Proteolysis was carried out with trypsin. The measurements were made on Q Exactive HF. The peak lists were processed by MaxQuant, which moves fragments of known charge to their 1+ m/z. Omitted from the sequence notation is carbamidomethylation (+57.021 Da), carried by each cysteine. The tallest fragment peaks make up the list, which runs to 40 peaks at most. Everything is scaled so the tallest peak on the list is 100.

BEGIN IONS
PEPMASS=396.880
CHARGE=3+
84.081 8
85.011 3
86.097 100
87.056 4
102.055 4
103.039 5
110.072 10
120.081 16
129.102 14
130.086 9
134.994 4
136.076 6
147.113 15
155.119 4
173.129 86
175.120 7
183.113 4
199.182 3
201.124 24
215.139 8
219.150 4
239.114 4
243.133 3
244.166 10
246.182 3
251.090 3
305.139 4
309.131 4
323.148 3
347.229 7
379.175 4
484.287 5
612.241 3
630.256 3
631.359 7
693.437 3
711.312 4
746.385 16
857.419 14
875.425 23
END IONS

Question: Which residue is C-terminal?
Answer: Lysine [K].

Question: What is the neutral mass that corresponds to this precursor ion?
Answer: Computed: 1187.618 Da. Method: (m/z − 1.00728) × 3.

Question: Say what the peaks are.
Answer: 147.113 (y1), 246.182 (y2), 347.229 (y3), 484.287 (y4), 631.359 (y5), 746.385 (y6), 875.425 (y7), 201.124 (b2), 129.102 (y1-H2O), 130.086 (y1-NH3), 857.419 (y7-H2O), 183.113 (b2-H2O), 173.129 (a2), 215.139 (LE-CO internal), 239.114 (HT internal), 243.133 (LE internal), 84.081 (imm(K-NH3)), 86.097 (imm(L/I)), 102.055 (imm(E)), 110.072 (imm(H)), 120.081 (imm(F))

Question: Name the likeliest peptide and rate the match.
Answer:
1) LSLEDFHTVK (99%)

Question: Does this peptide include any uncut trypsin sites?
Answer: The peptide contains none.

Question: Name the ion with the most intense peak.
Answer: m/z 86.097 is assigned as imm(L/I), that is, the immonium ion of leucine or isoleucine.

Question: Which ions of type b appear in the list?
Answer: b2.

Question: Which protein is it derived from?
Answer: Serine/threonine-protein kinase CBK1 (CBK1, P53894, Saccharomyces cerevisiae), residues 347 to 356.